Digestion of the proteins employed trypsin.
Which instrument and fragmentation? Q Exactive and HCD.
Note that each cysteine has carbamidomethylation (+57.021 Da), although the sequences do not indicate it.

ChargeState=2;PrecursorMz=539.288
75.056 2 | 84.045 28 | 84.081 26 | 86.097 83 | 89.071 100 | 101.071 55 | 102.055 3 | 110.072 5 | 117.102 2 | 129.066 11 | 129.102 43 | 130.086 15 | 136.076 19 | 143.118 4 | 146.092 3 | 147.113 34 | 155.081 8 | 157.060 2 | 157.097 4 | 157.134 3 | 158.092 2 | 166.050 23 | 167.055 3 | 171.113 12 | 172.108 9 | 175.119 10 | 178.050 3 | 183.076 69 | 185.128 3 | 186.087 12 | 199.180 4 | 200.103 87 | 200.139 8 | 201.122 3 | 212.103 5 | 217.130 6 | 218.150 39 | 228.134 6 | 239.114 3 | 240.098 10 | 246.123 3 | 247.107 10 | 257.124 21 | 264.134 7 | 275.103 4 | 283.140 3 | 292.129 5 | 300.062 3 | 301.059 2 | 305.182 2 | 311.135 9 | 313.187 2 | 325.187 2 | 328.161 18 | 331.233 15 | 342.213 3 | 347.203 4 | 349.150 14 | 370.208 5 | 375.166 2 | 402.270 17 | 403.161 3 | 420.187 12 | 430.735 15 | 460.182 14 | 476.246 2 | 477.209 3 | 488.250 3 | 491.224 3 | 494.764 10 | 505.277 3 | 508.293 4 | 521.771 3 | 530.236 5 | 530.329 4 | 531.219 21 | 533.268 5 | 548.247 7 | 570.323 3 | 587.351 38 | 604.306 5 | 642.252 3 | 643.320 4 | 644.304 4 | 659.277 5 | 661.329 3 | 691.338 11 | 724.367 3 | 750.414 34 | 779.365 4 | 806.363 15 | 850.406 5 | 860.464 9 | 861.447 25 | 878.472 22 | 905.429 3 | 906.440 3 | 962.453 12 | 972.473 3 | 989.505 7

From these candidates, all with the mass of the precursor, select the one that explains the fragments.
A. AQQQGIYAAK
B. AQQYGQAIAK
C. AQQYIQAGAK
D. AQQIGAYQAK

B fits best. Compare the matched b and y ions: 6 for A, 12 for B, 9 for C and 6 for D.

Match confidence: almost certain
Matched peaks:
- 84.045: immonium Q-NH3
- 84.081: immonium K-NH3
- 86.097: immonium L/I
- 101.071: immonium Q
- 129.102: y1-H2O
- 130.086: y1-NH3
- 136.076: immonium Y
- 147.113: y1
- 157.134: internal AI-CO
- 158.092: internal GQ-CO
- 172.108: a2
- 183.076: b2-NH3
- 185.128: internal AI
- 186.087: internal GQ
- 200.103: b2
- 200.139: y2-H2O
- 201.122: y2-NH3
- 218.150: y2
- 257.124: internal QQ
- 264.134: internal QY-CO
- 292.129: internal QY
- 311.135: b3-NH3
- 313.187: internal QAI
- 328.161: b3
- 331.233: y3
- 349.150: internal QYG
- 370.208: internal GQAI
- 402.270: y4
- 420.187: internal QQY
- 477.209: internal QQYG
- 491.224: b4
- 530.236: b5-H2O
- 530.329: y5
- 531.219: b5-NH3
- 548.247: b5
- 570.323: y6-NH3
- 587.351: y6
- 659.277: b6-NH3
- 750.414: y7
- 861.447: y8-NH3
- 878.472: y8
- 989.505: y9-NH3